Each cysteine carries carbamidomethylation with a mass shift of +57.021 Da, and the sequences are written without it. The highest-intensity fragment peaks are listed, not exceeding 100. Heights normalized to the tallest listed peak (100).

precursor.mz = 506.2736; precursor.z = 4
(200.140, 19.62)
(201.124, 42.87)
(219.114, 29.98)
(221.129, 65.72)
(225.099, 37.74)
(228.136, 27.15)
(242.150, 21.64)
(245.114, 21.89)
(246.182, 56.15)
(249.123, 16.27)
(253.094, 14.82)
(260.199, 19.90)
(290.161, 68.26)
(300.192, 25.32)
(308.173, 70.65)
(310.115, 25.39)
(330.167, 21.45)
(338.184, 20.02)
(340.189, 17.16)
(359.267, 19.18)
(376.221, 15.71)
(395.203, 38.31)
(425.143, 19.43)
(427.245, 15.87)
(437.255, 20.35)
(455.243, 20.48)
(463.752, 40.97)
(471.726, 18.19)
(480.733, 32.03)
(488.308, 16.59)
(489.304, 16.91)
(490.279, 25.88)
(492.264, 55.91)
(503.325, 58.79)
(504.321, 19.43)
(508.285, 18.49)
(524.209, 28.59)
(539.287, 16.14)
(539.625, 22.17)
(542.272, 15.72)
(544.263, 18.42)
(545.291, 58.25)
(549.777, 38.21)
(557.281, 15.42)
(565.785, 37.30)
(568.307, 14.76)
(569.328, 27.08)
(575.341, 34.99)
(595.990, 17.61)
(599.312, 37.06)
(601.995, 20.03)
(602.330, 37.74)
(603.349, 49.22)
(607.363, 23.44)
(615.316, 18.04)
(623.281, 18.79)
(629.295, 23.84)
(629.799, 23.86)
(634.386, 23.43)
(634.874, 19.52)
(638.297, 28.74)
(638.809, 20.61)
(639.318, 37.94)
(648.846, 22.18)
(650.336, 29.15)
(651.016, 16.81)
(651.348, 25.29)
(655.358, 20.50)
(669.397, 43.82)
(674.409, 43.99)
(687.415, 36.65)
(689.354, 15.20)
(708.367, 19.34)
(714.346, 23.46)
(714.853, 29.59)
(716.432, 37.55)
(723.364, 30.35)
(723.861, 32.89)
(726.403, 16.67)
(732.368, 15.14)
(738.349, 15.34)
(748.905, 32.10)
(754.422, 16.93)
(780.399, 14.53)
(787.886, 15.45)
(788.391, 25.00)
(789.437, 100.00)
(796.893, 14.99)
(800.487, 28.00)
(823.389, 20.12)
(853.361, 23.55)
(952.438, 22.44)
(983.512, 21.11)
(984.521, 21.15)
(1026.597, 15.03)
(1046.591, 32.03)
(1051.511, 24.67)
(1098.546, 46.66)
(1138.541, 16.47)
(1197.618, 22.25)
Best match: AFGLHSLVVDGHDVSELVK - very strong
Modified residues: none | Theoretical neutral mass: 2021.0582 Da | Precursor error: +3.5 ppm | Intensity explained: 38% | Cleavages seen: 15 of 18 | Source protein: transketolase (LOC113520342, A0A6J1X5I7) | Stretches of unproven order: G3-L4, S6-L7, V18-K19
Matched peaks:
246.182	y2
359.267	y3
488.308	y4
575.341	y5
674.409	y6
789.437	y7
463.752	y8^2
983.512	y9
492.264	y9^2
1098.546	y10
549.777	y10^2
1197.618	y11
599.312	y11^2
648.846	y12^2
748.905	y14^2
545.291	y15^3
601.995	y17^3
651.016	y18^3
219.114	b2
455.243	y8-NH3^2
300.192	int(SLV)
308.173	int(GLH)
310.115	int(DGH)
330.167	int(SEL)
338.184	int(LHS)
395.203	int(GLHS)
425.143	int(DGHD)
437.255	int(HSLV)
602.330	y17^3+i
651.348	y18^3+i
984.521	y9+i

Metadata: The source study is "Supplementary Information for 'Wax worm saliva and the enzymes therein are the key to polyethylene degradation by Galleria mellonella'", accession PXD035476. organism=Galleria mellonella. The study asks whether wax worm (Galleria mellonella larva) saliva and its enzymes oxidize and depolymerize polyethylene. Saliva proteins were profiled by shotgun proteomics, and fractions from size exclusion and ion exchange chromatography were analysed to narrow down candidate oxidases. Experimental condition: material: saliva; time: larva; medium: beeswax. The proteins underwent trypsin digestion. Mass spectrometer: Q Exactive HF.